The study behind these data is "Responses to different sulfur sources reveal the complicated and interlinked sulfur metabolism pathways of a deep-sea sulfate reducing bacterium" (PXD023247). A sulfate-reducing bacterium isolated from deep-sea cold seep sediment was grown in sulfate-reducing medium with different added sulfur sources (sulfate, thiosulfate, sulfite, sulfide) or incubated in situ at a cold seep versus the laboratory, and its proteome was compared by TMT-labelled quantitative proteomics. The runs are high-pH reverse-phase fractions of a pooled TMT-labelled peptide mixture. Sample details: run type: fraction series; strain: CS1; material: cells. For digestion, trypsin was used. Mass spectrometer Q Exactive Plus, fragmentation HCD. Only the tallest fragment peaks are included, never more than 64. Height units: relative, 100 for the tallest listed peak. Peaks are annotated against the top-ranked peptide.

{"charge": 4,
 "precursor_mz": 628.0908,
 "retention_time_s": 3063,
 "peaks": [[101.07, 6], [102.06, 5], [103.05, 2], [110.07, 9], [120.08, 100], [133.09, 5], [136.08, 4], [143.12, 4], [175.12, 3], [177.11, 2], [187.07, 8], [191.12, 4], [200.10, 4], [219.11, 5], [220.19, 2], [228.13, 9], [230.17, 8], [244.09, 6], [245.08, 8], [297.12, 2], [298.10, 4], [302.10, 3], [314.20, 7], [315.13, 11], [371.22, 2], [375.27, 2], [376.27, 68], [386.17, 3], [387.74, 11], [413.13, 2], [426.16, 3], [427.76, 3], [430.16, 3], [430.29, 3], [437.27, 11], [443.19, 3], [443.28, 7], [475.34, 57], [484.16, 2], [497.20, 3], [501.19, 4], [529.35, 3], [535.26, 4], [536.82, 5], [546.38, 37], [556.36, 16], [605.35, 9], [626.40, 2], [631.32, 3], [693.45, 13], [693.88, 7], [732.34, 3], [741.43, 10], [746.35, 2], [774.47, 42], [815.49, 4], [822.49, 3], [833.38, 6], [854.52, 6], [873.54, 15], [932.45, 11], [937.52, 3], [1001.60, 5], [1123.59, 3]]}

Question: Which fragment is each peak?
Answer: y1 (376.27), y2 (475.34), y3 (546.38), y4 (693.45), y5 (822.49), y6 (937.52), y8 (1123.59), b3 (443.28), b4 (556.36), b6 (774.47), b7 (873.54), b8 (1001.60), y3-NH3 (529.35), internal-AD (187.07), internal-AF-CO (191.12), internal-QA (200.10), internal-AF (219.11), internal-VQ (228.13), internal-DQ (244.09), internal-DE (245.08), internal-DAD (302.10), internal-QAD (315.13), internal-ADQA (386.17), internal-DQAD (430.16), internal-QADQ (443.19), imm Q (101.07), imm E (102.06), imm F (120.08), intact tag (230.17)

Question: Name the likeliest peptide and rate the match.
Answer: [+229.1629]-AAALAFVQADQADADEFAVK[+229.1629] - 0.99

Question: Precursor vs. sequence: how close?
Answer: Against the calculated m/z of 628.0889, the error is +3.0 ppm.

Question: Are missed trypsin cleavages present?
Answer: The peptide contains none.